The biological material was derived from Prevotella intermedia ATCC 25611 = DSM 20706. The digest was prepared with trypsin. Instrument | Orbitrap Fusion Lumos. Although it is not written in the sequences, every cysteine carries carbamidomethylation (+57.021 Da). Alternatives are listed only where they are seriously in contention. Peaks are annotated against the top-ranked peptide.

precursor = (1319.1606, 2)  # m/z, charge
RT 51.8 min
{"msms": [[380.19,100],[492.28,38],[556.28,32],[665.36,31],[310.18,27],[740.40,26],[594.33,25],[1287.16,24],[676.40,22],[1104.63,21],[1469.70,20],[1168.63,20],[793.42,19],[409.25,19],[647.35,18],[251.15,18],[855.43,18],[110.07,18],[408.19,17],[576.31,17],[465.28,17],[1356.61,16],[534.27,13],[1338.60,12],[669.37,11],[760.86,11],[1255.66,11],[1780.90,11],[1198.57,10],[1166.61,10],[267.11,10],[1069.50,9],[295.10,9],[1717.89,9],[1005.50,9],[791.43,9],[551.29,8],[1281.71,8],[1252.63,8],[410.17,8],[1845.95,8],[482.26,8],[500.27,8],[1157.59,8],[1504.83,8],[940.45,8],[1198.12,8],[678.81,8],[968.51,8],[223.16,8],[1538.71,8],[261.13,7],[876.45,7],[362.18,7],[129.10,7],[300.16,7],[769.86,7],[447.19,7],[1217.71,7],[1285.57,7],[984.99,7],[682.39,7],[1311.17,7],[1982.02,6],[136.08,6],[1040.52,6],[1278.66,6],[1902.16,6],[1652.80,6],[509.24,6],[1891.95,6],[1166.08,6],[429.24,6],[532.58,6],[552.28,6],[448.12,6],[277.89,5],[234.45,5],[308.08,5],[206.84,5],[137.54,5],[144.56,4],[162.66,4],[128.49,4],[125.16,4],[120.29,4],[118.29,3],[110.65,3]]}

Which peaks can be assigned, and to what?
110.07 -> imm H; 129.10 -> y1-H2O; 136.08 -> imm Y; 223.16 -> HL-CO internal; 251.15 -> HL internal; 261.13 -> IM[Oxidation] internal; 267.11 -> EH internal; 300.16 -> LDA internal; 310.18 -> y2; 362.18 -> b3-H2O; 380.19 -> b3; 409.25 -> y3; 410.17 -> M[Oxidation]VY internal; 429.24 -> SLLD internal; 447.19 -> DAIM[Oxidation] internal; 492.28 -> y4-CH4SO; 556.28 -> y4; 576.31 -> b5-H2O; 594.33 -> b5; 647.35 -> b6-H2O; 665.36 -> b6; 669.37 -> y5; 676.40 -> y6-CH4SO; 678.81 -> b12²⁺; 740.40 -> y6; 769.86 -> b14-H2O²⁺; 791.43 -> y7-CH4SO; 793.42 -> b7; 855.43 -> y7; 876.45 -> b8-CH4SO; 940.45 -> b8; 968.51 -> y8; 984.99 -> b18²⁺; 1005.50 -> b9-CH4SO; 1069.50 -> b9; 1104.63 -> y10-CH4SO; 1168.63 -> y10; 1217.71 -> y11-CH4SO; 1281.71 -> y11; 1285.57 -> b11; 1287.16 -> precursor-CH4SO²⁺; 1338.60 -> b12-H2O; 1356.61 -> b12; 1469.70 -> b13; 1504.83 -> y14-CH4SO; 1538.71 -> b14-H2O; 1780.90 -> y16-CH4SO

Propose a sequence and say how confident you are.
IEHLTAQM[Oxidation]EESAISLLDAIM[Oxidation]VYK
Estimated confidence: confident

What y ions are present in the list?
y2, y3, y4, y5, y6, y7, y8, y10 and y11.